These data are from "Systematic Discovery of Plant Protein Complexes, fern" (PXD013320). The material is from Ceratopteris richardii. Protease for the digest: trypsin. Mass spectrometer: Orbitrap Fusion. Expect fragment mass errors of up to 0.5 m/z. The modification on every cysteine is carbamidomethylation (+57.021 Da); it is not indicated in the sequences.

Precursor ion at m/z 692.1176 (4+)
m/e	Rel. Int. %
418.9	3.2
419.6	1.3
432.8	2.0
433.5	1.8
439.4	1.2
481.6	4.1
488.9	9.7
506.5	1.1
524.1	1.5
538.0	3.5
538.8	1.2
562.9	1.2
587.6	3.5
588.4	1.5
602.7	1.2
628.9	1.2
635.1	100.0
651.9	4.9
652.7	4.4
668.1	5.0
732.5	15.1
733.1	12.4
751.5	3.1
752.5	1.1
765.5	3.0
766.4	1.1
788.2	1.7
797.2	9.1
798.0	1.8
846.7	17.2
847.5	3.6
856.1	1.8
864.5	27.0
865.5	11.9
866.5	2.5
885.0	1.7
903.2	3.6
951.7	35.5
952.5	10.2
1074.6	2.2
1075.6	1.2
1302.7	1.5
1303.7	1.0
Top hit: ISQEHGLVPIVEPEILLDGEHGIDR (confidence 99%)
Molecular formula: C122H197N33O40
Calculated monoisotopic mass: 2764.4396 Da
Explained intensity: 76%
Cleavages seen: 5 of 24
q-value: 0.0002
Source protein: Fructose-bisphosphate aldolase (KP509_28G025400, A0A8T2RD15)
Residues: 206-230
Precursor neutral mass: 2764.441 Da
Fragment ions: y13(2+) = 732.5, y13(3+) = 488.9, y14(2+) = 797.2, y15(2+) = 846.7, y16(2+) = 903.2, y17(2+) = 951.7, y17(3+) = 635.1, b8 = 864.5, b8(2+) = 432.8, b10 = 1074.6, b10(2+) = 538.0, b11(2+) = 587.6, b12(2+) = 651.9, b8 isotope = 865.5, b10 isotope = 1075.6